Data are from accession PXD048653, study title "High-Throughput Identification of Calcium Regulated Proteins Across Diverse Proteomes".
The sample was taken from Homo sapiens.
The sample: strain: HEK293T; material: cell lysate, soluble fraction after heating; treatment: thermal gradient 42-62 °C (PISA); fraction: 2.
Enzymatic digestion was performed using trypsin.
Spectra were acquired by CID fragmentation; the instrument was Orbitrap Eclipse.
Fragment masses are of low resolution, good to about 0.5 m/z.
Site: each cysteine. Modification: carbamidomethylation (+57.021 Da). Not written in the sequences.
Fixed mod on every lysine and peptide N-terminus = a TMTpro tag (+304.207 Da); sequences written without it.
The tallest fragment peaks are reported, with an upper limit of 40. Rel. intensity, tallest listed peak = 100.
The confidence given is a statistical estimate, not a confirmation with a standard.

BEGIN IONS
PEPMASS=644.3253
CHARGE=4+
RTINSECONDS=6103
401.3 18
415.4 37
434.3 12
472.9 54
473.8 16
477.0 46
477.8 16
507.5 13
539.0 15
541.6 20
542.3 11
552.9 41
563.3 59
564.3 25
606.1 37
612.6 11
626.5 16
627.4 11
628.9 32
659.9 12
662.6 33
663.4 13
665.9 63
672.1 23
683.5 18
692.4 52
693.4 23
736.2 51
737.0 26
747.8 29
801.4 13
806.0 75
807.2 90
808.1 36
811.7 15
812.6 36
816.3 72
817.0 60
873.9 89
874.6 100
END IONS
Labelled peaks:
541.6  y6++
606.1  y7++ +E
662.6  y8++ +L
736.2  y9++ +F
816.3  y10++ +C
873.9  y11++ +D
434.3  b1 +E
563.3  b2 +E
692.4  b3 +E
415.4  b4++ +H
472.9  b5++ +D
552.9  b6++ +C
626.5  b7++ +F
747.8  b9++ +LE
811.7  b10++ +E
564.3  b2 isotope
693.4  b3 isotope
Proposed peptide: EEEHDCFLEEIMTKR 0.99
PTMs: only the fixed ones; Formula: C98[13C]14H178N24[15N]4O36S2; Precursor error: -1.2 ppm; Intensity explained: 47%; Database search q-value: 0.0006; From protein: Inosine-5'-monophosphate dehydrogenase 2 (IMPDH2, P12268); Protein positions: 168-182; Species: Homo sapiens; Measured neutral mass: 2573.272 Da; Order taken from the database: I11-R15